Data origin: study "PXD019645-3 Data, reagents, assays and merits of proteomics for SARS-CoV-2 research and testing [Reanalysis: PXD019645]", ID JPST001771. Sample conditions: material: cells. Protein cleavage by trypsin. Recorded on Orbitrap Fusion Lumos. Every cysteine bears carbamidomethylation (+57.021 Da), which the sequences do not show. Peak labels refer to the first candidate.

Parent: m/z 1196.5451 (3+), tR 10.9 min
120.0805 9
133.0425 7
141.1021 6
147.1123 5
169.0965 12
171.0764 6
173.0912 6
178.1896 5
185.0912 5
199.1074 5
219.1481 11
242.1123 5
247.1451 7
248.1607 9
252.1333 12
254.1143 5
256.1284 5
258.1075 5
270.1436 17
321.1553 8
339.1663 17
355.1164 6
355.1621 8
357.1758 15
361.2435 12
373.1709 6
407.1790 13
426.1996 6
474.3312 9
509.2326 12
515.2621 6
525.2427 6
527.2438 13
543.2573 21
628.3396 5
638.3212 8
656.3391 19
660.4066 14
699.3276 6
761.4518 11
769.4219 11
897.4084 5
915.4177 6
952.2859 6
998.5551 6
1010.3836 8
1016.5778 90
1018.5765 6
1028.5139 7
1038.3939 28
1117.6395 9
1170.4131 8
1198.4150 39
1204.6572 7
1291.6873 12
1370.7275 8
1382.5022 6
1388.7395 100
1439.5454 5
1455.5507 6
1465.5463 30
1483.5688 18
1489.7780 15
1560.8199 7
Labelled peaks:
- 147.11: y(1)
- 248.16: y(2)
- 361.24: y(3)
- 474.33: y(4)
- 660.41: y(5)
- 761.45: y(6)
- 1016.58: y(9)
- 1117.64: y(10)
- 1204.66: y(11)
- 1291.69: y(12)
- 1388.74: y(13)
- 1489.78: y(14)
- 1560.82: y(15)
- 247.15: b(2)
- 407.18: b(3)
- 1038.39: b(8)
- 1198.42: b(9)
- 1382.50: b(11)
- 1483.57: b(12)
- 998.56: y(9)-H2O
- 1370.73: y(13)-H2O
- 1465.55: b(12)-H2O
- 219.15: a(2)
- 1455.55: a(12)
- 141.10: int. PA-CO
- 169.10: int. PA
- 173.09: int. AT
- 185.09: int. PS
- 199.11: int. TP
- 252.13: int. TPA-H2O
- 256.13: int. TPG
- 270.14: int. TPA
- 355.12: int. GHC
- 357.18: int. STPA
- 373.17: int. TPSS
- 527.24: int. PSSTPG
- 543.26: int. PGTTW
- 656.34: int. PGTTWI
- 120.08: Imm-F
- 133.04: Imm-C(cam)
First choice: VFCCNYGHCPSTPATSSTATPSSTPGTTWILTK [high, 99%]
Mods: only the fixed ones | Formula: C154H235N41O52S3 | Calculated mass: 3586.6167 Da | Error: -0.9 ppm | Share of listed intensity explained: 79%